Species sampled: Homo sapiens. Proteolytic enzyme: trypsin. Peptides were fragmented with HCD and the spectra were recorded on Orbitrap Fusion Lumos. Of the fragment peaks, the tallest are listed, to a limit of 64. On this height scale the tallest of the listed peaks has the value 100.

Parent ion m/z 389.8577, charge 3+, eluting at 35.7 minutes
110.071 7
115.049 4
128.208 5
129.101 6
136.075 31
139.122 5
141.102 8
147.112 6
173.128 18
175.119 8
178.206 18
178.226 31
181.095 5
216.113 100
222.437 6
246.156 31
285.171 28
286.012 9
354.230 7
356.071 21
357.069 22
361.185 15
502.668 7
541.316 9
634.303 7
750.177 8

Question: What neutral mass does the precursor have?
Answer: Evaluating 3 × (m/z − 1.00728) gives 1166.551 Da.

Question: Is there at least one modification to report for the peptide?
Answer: Yes, as follows: a diglycine remnant of ubiquitin on K3 and carbamidomethylation on C4.

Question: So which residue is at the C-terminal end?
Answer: R, arginine.

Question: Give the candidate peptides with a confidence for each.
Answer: {"YQK(+114.04)C(+57.02)LDAR": "high"}

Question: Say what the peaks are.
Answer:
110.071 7 ?
115.049 4 ?
128.208 5 ?
129.101 6 ?
136.075 31 imm(Y)
139.122 5 ?
141.102 8 ?
147.112 6 ?
173.128 18 ?
175.119 8 y1
178.206 18 ?
178.226 31 ?
181.095 5 y3^2
216.113 100 ?
222.437 6 ?
246.156 31 y2
285.171 28 ?
286.012 9 ?
354.230 7 ?
356.071 21 ?
357.069 22 ?
361.185 15 y3
502.668 7 ?
541.316 9 ?
634.303 7 y5
750.177 8 ?